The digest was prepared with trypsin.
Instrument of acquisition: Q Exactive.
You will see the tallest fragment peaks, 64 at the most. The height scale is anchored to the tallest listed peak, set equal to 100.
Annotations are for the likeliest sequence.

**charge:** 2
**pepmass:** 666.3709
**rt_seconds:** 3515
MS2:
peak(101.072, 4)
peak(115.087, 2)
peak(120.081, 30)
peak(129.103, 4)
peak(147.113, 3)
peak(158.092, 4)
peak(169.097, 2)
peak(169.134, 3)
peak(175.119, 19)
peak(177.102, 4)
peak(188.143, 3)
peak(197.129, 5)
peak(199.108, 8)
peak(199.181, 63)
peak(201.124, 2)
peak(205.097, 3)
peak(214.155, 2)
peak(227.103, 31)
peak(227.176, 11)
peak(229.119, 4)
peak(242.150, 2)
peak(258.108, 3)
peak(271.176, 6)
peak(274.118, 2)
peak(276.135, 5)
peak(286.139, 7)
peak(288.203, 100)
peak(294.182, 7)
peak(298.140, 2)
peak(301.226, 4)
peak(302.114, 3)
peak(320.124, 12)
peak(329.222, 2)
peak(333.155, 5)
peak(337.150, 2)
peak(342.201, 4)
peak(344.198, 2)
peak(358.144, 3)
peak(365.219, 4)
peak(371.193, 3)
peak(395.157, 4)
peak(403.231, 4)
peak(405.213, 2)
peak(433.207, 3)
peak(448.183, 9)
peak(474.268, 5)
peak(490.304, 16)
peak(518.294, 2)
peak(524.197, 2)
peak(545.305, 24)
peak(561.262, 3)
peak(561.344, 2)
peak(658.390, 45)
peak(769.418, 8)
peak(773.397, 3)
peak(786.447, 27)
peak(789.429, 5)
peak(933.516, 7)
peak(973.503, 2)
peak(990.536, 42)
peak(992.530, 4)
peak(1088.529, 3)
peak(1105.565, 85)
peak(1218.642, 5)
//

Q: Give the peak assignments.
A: 175.119 y1, 288.203 y2, 403.231 y3, 474.268 y4, 545.305 y5, 658.390 y6, 786.447 y7, 933.516 y8, 990.536 y9, 1105.565 y10, 1218.642 y11, 227.176 b2, 342.201 b3, 158.092 y1-NH3, 271.176 y2-NH3, 973.503 y9-NH3, 1088.529 y10-NH3, 769.418 b7-H2O, 199.181 a2, 177.102 internal-GF-CO, 201.124 internal-ID-CO, 205.097 internal-GF, 214.155 internal-QI-CO, 229.119 internal-ID, 242.150 internal-QI, 258.108 internal-AAD, 276.135 internal-FQ, 286.139 internal-IDG, 320.124 internal-DGF, 333.155 internal-GFQ, 371.193 internal-IAAD, 433.207 internal-IDGF, 448.183 internal-DGFQ, 101.072 imm Q, 120.081 imm F

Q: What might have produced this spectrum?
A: IIDGFQIAADLR (confidence 99%)

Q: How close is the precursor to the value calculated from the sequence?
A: By calculation the m/z is 666.3695, which means an error of +2.1 ppm.

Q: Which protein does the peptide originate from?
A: Bifunctional protein FolD (folD, S5ZWL1, Treponema pedis), residues 5 to 16.